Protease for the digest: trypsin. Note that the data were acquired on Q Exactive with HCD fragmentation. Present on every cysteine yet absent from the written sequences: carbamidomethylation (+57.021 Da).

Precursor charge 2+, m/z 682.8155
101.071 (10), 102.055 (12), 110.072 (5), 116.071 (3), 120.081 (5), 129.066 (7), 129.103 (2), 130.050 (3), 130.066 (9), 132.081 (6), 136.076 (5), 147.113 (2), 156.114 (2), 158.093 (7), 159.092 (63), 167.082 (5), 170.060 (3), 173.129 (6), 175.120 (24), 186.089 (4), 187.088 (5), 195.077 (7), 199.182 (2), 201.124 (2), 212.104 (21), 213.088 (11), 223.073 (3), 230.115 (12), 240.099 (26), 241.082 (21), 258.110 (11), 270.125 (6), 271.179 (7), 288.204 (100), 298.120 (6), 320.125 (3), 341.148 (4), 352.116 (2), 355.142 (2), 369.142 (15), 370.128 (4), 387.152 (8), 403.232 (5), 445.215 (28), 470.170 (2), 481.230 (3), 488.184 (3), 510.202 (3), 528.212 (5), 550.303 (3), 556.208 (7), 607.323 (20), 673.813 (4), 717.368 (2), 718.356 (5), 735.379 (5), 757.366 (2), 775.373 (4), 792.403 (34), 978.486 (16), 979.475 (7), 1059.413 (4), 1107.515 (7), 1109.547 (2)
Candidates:
  QEEWGQGFDLR | near certain
PTMs: none; Theoretical neutral mass: 1363.6157 Da; Precursor mass error: +0.6 ppm; Share of listed intensity explained: 70%; Backbone bonds with an ion: 9 of 10; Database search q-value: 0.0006; Observed mass: 1363.616 Da; Residues the ladder does not order: Q1-E2
Explained peaks:
a1: 101.071
imm E: 102.055
imm F: 120.081
y1-NH3: 158.093
imm W: 159.092
y1: 175.120
GQ internal: 186.089
a2: 230.115
b2-H2O: 240.099
b2-NH3: 241.082
b2: 258.110
y2-NH3: 271.179
y2: 288.204
GFD internal: 320.125
b3-H2O: 369.142
b3-NH3: 370.128
b3: 387.152
y3: 403.232
y8-NH3²⁺: 481.230
y4: 550.303
b4-NH3: 556.208
y5: 607.323
precursor-H2O²⁺: 673.813
y6-H2O: 717.368
y6-NH3: 718.356
y6: 735.379
y7-NH3: 775.373
y7: 792.403
y8: 978.486
b9-H2O: 1059.413